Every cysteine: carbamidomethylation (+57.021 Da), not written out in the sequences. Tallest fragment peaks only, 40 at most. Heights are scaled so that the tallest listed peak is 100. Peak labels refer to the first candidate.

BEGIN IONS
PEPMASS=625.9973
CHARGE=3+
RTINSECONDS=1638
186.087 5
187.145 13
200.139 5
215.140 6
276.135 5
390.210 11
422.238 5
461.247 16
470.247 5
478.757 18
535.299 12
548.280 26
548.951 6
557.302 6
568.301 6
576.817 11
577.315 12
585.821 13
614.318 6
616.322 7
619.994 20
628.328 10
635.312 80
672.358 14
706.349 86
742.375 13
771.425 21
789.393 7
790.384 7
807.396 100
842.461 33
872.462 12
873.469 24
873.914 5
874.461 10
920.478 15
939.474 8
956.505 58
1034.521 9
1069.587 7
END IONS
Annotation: 390.21 (y(3) +SQR) | 461.25 (y(4) +A) | 548.28 (y(5) +S) | 635.31 (y(6) +S) | 706.35 (y(7) +A) | 807.40 (y(8) +T) | 920.48 (y(9) +L) | 1034.52 (y(10) +N) | 215.14 (b(2) +TI) | 672.36 (b(6)) | 771.43 (b(7) +V) | 842.46 (b(8) +A) | 956.51 (b(9) +N) | 478.76 (b(9)^2) | 1069.59 (b(10) +L) | 535.30 (b(10)^2) | 585.82 (b(11)^2 +T) | 789.39 (y(8)-18) | 939.47 (b(9)-17) | 470.25 (b(9)-17^2) | 576.82 (b(11)-18^2) | 577.32 (b(11)-17^2) | 187.15 (a(2)) | 619.99 (p-18^3) | 186.09 (int. AN)
Putative IDs:
- TIKVDDVANLTASSASQR	secure
Chemical formula: C77H134N24O30
Monoisotopic mass: 1874.9698 Da
Explained intensity: 83%
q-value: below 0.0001
Protein match: non-specific serine/threonine protein kinase (spk1, A0A0D8FWM5)
Location: 376-393
Neutral mass: 1874.970 Da

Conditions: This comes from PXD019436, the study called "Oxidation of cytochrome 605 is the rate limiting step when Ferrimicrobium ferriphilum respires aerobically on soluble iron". The biological source of the sample is Ferrimicrobium acidiphilum DSM 19497. The sample: strain: DSM 19497; material: cells. Cleaved with trypsin. Instrument: Orbitrap Fusion, HCD.